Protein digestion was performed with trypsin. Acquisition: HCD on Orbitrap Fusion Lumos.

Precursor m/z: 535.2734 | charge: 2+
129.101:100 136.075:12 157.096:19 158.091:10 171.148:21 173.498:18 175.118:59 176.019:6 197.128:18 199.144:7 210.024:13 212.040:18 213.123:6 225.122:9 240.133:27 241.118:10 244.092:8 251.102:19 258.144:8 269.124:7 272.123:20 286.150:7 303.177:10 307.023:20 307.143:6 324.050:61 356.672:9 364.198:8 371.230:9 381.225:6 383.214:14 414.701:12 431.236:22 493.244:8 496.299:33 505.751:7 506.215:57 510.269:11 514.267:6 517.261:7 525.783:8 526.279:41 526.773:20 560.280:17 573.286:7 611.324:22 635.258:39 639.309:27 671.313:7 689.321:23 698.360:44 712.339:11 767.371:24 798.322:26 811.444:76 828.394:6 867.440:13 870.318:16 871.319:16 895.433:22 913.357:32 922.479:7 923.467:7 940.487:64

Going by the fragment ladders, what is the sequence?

A precursor at m/z 535.2734 with charge 2+ means a neutral mass of 1068.532 Da.

From the C-terminus, the y series, with water plus one proton (19.018) as its origin:
y1 175.118: +156.100 = R
y2 303.177: +128.059 = Q
y3 431.236: +128.059 = Q
y4 560.280: +129.044 = E
y5 689.321: +129.041 = E
Gap between the last y ion and the whole peptide (MH+): 380.22 = a gap, not read here

b ladder from the N-terminus, baseline proton = 1.007:
b ion 225.122: +224.115 = a gap, not read here
b ion 381.225: +156.103 = R
b ion 510.269: +129.044 = E
b ion 639.309: +129.040 = E
b ion 767.371: +128.062 = Q
b ion 895.433: +128.062 = Q
How far from the last b ion to MH+ minus water? 156.10 = R

What the steps support is {224.115}REEQQR; they leave the rest open.

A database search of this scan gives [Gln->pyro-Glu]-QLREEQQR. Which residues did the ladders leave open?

Gap 224.115 -> [Gln->pyro-Glu]-QL (224.116)
Its calculated mass is 1068.531 Da, and the precursor gives 1068.532.

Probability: 99%
Fragment matches:
158.091 y(1)-NH3
175.118 y(1)
197.128 a(2)
225.122 b(2)
286.150 y(2)-NH3
303.177 y(2)
364.198 b(3)-NH3
381.225 b(3)
414.701 y(6)-NH3++
431.236 y(3)
493.244 b(4)-NH3
510.269 b(4)
560.280 y(4)
639.309 b(5)
671.313 y(5)-H2O
689.321 y(5)
767.371 b(6)
828.394 y(6)-NH3
895.433 b(7)
940.487 y(7)-H2O
Looks chimeric with: KELSDIAHR (2+, m/z 534.79): b(2) 258.144, b(3) 371.230, y(3) 383.214, y(4) 496.299, b(5) 573.286, y(5) 611.324, y(6) 698.360, y(7) 811.444